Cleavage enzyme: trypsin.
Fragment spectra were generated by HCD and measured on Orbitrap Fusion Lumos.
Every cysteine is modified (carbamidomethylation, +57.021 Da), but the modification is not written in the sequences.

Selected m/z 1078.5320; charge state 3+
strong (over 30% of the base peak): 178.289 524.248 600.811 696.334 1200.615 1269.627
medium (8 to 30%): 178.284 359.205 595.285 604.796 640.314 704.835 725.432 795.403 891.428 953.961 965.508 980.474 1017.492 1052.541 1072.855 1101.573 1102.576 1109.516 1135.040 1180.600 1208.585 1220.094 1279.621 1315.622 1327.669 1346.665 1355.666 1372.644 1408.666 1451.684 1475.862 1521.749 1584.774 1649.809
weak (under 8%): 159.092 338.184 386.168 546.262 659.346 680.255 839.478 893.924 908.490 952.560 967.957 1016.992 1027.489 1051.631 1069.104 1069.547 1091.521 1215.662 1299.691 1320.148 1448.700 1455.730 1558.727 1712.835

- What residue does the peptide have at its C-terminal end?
  Y, tyrosine.

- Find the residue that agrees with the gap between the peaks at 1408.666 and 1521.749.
  The match is leucine or isoleucine (L/I): gap 113.083, residue mass 113.084.

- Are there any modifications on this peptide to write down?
  Negative.

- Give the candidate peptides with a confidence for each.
  1. HEIISEAEAEVAEIQEQFQSGLVTAGERY, 99%

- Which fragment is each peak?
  {"y2": 338.18, "y4": 524.25, "y5": 595.29, "y6": 696.33, "y7": 795.40, "y8": 908.49, "y9": 965.51, "y10": 1052.54, "y11": 1180.60, "y12": 1327.67, "y13": 1455.73, "y14": 1584.77, "y15": 1712.84, "b9": 980.47, "b10": 1109.52, "b11": 1208.59, "b11^2": 604.80, "b12": 1279.62, "b12^2": 640.31, "b13": 1408.67, "b13^2": 704.84, "b14": 1521.75, "b15": 1649.81, "b17^2": 953.96, "b18^2": 1027.49, "b19^2": 1091.52, "b20^2": 1135.04, "b22^2": 1220.09, "b23^2": 1269.63, "b24^2": 1320.15, "b25^2": 1355.67, "b27^2": 1448.70, "b8-H2O": 891.43, "b25-H2O^2": 1346.67, "precursor-NH3^3": 1072.86, "internal-QEQ": 386.17}

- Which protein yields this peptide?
  DNA-directed RNA polymerase subunit beta' (rpoC, P0A8T8), residues 651 to 679.

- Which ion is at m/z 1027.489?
  It is b18^2 at m/z 1027.489: the first 18 residues (HEIISEAEAEVAEIQEQF), charge 2+.

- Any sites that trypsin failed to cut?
  1, C-terminal to R28.

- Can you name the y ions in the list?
  y2, y4, y5, y6, y7, y8, y9, y10, y11, y12, y13, y14 and y15.